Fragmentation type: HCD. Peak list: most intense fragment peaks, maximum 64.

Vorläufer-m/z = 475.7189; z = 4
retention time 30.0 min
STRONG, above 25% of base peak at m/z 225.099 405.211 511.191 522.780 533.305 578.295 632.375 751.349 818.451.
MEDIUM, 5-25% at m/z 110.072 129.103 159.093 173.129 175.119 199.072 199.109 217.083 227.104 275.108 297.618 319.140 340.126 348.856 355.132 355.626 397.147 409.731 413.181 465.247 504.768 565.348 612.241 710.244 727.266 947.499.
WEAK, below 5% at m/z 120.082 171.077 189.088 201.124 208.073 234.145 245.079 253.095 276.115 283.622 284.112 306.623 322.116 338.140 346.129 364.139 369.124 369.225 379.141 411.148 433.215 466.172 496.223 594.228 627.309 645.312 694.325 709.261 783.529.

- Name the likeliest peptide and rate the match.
  #1 SHDGNTDEPEWVKTER [0.99]

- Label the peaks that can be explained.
  * 110.07 = imm H
* 159.09 = imm W
* 175.12 = y1
* 189.09 = int. TD-CO
* 199.07 = int. TD-H2O
* 199.11 = int. EP-CO
* 217.08 = int. TD
* 225.10 = b2
* 227.10 = int. EP
* 245.08 = int. DE
* 253.10 = int. HD
* 297.62 = b6-H2O²⁺
* 306.62 = b6²⁺
* 322.12 = b3-H2O
* 340.13 = b3
* 346.13 = int. TDE
* 348.86 = y8³⁺
* 355.13 = b7-H2O²⁺
* 355.63 = b7-NH3²⁺
* 364.14 = b7²⁺
* 379.14 = b4-H2O
* 397.15 = b4
* 405.21 = y3
* 409.73 = y6²⁺
* 413.18 = int. PEW
* 465.25 = y7-H2O²⁺
* 511.19 = b5
* 522.78 = y8²⁺
* 533.31 = y4
* 578.30 = y9-H2O²⁺
* 594.23 = b6-H2O
* 612.24 = b6
* 632.38 = y5
* 709.26 = b7-H2O
* 710.24 = b7-NH3
* 727.27 = b7
* 818.45 = y6
* 947.50 = y7

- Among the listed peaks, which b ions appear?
  b2, b3, b4, b5, b6 and b7.

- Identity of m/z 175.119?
  At m/z 175.119: y1, corresponding to the last residue (R), charge 1+.

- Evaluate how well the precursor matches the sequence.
  From the calculated m/z, 475.7171, an error of +3.7 ppm follows.

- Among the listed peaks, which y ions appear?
  y1, y3, y4, y5, y6, y7 and y8.